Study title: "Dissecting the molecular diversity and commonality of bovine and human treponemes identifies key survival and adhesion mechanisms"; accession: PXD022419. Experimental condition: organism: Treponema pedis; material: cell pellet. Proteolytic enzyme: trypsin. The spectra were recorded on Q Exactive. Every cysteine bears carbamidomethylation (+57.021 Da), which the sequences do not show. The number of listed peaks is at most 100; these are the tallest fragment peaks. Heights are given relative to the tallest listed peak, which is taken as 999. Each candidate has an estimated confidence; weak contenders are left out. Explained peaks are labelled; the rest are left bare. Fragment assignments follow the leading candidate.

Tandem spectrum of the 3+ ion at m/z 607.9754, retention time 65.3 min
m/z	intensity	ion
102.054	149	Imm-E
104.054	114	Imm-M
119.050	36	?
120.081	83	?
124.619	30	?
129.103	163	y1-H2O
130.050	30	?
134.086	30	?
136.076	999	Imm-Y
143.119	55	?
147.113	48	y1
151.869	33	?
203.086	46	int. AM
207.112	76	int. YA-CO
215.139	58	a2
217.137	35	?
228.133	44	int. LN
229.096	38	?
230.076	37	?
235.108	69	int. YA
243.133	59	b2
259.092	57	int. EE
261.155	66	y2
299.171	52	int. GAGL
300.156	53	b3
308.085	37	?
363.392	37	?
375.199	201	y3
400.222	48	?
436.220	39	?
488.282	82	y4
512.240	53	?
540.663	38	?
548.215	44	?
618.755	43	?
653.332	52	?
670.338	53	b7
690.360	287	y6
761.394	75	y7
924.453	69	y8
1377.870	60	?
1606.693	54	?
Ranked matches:
- LEGAGLEEVYAAMLNNK 0.99
Formula: C79H128N20O27S
Calculated mass: 1820.8978 Da
Precursor error: +3.6 ppm
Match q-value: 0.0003